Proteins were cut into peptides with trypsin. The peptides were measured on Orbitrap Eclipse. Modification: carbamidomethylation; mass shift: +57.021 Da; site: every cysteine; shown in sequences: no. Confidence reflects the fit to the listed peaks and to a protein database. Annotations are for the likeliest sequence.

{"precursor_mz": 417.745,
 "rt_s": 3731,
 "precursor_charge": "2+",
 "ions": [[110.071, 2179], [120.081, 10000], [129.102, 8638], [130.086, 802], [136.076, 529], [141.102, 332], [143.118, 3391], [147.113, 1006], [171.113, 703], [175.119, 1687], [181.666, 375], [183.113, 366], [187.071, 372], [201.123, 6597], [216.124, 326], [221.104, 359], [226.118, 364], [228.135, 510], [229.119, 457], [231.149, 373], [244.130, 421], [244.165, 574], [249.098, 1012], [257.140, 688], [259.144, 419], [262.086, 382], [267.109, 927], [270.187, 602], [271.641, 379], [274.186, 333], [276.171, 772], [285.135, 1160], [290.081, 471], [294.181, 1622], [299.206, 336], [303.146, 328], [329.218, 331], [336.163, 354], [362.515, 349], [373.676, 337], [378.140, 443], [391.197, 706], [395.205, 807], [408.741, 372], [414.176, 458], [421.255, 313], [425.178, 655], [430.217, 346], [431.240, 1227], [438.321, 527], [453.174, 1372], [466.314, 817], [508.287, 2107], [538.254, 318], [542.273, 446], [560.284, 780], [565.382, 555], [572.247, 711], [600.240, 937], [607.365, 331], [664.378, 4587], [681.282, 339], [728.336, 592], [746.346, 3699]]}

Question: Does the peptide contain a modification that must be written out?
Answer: No, there is none to report.

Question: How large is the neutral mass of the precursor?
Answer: Neutral mass = 2 × (m/z − 1.00728) = 833.475 Da.

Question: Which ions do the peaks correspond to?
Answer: y1 +R (175.119), y3 +YG (395.205), y4 +L (508.287), y6 +GV (664.378), b2 +GI (171.113), b3 +G (228.135), a2 (143.118), p-H2O++ (408.741), Y immonium (136.076)

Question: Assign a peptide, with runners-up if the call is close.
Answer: GIGVLYGR
Confidence in the match: very likely, 95%

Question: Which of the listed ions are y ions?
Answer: y1, y3, y4 and y6.

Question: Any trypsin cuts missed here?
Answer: None were missed.

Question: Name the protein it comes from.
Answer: Probable cysteine desulfurase (csd, P9WQ69), residues 239 to 246.

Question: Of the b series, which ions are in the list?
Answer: b2 and b3.